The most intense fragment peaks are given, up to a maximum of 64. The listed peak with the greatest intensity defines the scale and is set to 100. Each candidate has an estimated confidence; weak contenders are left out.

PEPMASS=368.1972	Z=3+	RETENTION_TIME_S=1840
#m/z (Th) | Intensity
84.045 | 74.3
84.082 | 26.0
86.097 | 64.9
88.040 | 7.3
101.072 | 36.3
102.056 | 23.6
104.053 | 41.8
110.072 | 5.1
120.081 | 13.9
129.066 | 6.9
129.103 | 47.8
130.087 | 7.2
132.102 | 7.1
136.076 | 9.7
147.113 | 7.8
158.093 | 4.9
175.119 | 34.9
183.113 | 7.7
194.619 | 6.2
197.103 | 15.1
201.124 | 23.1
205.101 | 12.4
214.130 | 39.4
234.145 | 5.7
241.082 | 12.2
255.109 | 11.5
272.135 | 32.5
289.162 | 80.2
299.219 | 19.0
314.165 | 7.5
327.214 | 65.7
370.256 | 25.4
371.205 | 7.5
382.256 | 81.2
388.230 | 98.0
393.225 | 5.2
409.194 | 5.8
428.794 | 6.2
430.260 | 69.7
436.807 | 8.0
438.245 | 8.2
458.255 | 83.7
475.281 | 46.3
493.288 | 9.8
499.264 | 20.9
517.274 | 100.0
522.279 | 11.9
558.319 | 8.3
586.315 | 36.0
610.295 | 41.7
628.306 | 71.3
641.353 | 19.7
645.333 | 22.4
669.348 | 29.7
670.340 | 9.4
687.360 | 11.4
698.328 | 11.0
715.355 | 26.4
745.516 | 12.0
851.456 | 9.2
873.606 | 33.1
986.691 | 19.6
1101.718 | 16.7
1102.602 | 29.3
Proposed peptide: GRLMQEVNR
Confidence: high, 99%
Bonds covered: 7 of 8; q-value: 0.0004; Protein match: Coiled-coil domain-containing protein 85B (CCDC85B, Q15834); Residues whose order the peaks leave open: G1-R2
Explained peaks: 84.045 -> E-H2O immonium | 86.097 -> L/I immonium | 101.072 -> Q immonium | 102.056 -> E immonium | 104.053 -> M immonium | 158.093 -> y(1)-NH3 | 175.119 -> y(1) | 194.619 -> y(3)²⁺ | 197.103 -> b(2)-NH3 | 214.130 -> b(2) | 272.135 -> y(2)-NH3 | 289.162 -> y(2) | 299.219 -> a(3) | 314.165 -> y(5)-H2O²⁺ | 327.214 -> b(3) | 371.205 -> y(3)-NH3 | 388.230 -> y(3) | 430.260 -> a(4) | 458.255 -> b(4) | 499.264 -> y(4)-H2O | 517.274 -> y(4) | 558.319 -> a(5) | 586.315 -> b(5) | 628.306 -> y(5)-NH3 | 645.333 -> y(5) | 687.360 -> a(6) | 698.328 -> b(6)-NH3 | 715.355 -> b(6)

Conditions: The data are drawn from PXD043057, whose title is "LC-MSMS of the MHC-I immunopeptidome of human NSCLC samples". The origin of the sample is Homo sapiens. Experimental condition: material: lung tumor tissue; clinical group: non-small cell lung carcinoma; extract: MHC class I immunoprecipitation (W6/32), eluted peptides. These are peptides measured without any protease digest. The instrument was orbitrap.